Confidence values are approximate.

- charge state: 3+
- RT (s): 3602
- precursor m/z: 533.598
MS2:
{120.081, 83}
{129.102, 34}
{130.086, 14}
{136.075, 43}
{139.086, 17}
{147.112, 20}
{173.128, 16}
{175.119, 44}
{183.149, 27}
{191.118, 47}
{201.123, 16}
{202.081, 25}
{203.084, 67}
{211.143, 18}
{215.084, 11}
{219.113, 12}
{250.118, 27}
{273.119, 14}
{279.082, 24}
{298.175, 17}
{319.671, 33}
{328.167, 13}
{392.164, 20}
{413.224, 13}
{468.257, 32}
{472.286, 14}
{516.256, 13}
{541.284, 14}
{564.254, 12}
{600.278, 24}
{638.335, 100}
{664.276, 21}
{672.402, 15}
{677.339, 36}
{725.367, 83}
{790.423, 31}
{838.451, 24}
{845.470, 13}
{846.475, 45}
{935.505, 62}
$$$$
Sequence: M(+15.99)MLSGGAPLSPQTHR - likely; MM(+15.99)LSGGAPLSPQTHR - unlikely
From protein: Long-chain-fatty-acid--CoA ligase 4 (Acsl4, Q9QUJ7)
Residues: 438-452
Protein's organism: Mus musculus
Measured neutral mass: 1597.772 Da
Peak annotations, assuming the first:
y1 +R 175.119
y3 +TH 413.224
y4 +Q 541.284
y5 +P 638.335
y5^2 319.671
y6 +S 725.367
y7 +L 838.451
y8 +P 935.505
y8^2 468.257
b2 +M(+15.99)M 279.082
b3 +L 392.164
b7 664.276
b2-CH4SO 215.084
b3-CH4SO 328.167
b7-CH4SO 600.278
SGG internal 202.081
SGGA internal 273.119
PLS internal 298.175

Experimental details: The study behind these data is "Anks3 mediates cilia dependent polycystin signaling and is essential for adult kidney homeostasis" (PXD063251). Species sampled: Mus musculus. Anti-Anks3 immunoprecipitation with Protein G magnetic beads; SDS-PAGE, 75 kDa band excised, in-gel reduction, alkylation and trypsin digestion; nanoACQUITY C18 nanoLC, Orbitrap HCD MS/MS, label-free quantitation, triplicate injections. Recorded for this sample: strain: Pkd1 flox/flox; Pax8rtTA; TetOCre; material: primary kidney cell culture; extract: anti-Anks3 immunoprecipitate, 75 kDa gel band. Protease for the digest: trypsin. Measurements were performed with Q Exactive Plus as the instrument.